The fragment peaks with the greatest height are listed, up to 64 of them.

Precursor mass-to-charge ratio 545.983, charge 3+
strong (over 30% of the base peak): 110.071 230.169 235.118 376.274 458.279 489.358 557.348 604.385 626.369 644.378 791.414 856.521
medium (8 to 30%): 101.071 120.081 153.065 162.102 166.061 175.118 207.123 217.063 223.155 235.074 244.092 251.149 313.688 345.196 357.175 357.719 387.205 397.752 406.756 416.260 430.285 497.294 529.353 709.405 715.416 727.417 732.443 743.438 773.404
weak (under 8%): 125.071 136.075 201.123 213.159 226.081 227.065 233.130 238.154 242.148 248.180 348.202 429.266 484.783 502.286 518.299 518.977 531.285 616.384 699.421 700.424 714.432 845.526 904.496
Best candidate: [TMT6plex]-DLVSM[Oxidation]IQDLK[TMT6plex] - 99%
Modified residues: a TMT 6/10/11-plex tag on the N-terminus, oxidation on M5 and a TMT 6/10/11-plex tag on K10
Monoisotopic mass: 1634.9319 Da
Explained intensity: 62%
Cleavages seen: 9 of 9
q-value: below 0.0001
Order not fixed by the main ion series: none
Assignments: 376.274 is y1 | 489.358 is y2 | 604.385 is y3 | 458.279 is b2 | 557.348 is b3 | 626.369 is b4-H2O | 230.169 is whole tag | 644.378 is b4 | 791.414 is b5 | 345.196 is b1 | 732.443 is y4 | 715.416 is y4-NH3 | 727.417 is b5-CH4SO | 357.719 is y4-H2O++ | 773.404 is b5-H2O | 430.285 is a2 | 244.092 is int QD | 529.353 is a3 | 217.063 is int SM[Oxidation]-H2O | 101.071 is immonium Q | 235.074 is int SM[Oxidation] | 357.175 is int IQD | 845.526 is y5 | 242.148 is int IQ | 714.432 is y4-H2O | 904.496 is b6 | 213.159 is int LV | 616.384 is a4

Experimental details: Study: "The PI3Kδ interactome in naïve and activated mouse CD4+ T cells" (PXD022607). The specimen is from Mus musculus. The sample: material: CD4+ T cell blasts; extract: streptavidin affinity purification; mixed: p110δ-AviTag vs control pull-down, unstimulated vs TCR-stimulated. Proteins were digested with trypsin. Fragmentation by HCD; spectra measured on Q Exactive Plus.